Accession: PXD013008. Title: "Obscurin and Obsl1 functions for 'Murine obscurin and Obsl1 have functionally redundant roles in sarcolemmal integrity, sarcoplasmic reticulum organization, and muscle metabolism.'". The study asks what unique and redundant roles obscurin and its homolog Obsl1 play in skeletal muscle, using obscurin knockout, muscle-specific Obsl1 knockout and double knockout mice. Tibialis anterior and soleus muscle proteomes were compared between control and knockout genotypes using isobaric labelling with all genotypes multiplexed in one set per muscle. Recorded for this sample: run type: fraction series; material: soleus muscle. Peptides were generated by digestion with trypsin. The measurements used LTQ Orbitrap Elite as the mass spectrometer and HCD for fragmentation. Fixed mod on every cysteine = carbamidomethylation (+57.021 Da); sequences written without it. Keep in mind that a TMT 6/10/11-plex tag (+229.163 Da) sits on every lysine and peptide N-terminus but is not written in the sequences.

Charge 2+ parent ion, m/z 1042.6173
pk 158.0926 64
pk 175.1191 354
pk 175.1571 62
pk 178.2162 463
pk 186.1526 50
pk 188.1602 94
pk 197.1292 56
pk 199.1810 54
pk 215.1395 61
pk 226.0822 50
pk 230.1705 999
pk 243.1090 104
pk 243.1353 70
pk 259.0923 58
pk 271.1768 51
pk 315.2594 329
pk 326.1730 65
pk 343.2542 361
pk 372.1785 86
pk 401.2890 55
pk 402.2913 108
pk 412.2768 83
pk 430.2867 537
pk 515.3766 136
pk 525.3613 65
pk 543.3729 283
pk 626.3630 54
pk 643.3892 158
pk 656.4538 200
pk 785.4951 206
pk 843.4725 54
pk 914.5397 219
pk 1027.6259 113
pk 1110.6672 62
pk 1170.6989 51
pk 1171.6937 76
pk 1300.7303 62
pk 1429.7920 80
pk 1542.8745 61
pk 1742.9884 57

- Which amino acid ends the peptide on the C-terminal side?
  R, arginine.

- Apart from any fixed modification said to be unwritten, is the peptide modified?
  The answer is no.

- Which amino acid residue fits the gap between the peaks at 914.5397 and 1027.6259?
  Here the gap is 113.0862, a match for leucine or isoleucine (L/I) with its residue mass of 113.0841.

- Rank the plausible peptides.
  * LSLLEELTLAENQLLR	99%

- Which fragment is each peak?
  175.1191,y1+
401.2890,y3+
643.3892,y5+
843.4725,y7+
343.2542,b1+
430.2867,b2+
543.3729,b3+
656.4538,b4+
785.4951,b5+
914.5397,b6+
1027.6259,b7+
158.0926,y1-NH3+
271.1768,y2-NH3+
626.3630,y5-NH3+
412.2768,b2-H2O+
525.3613,b3-H2O+
1110.6672,b8-H2O+
315.2594,a1+
402.2913,a2+
515.3766,a3+
197.1292,LT-H2O internal
215.1395,LT internal
243.1090,NQ internal
243.1353,LE internal
259.0923,EE internal
372.1785,LEE internal
230.1705,tag ion

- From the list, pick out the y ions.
  y1, y3, y5 and y7.

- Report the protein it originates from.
  Mimecan (Ogn, Q62000), residues 166 to 181.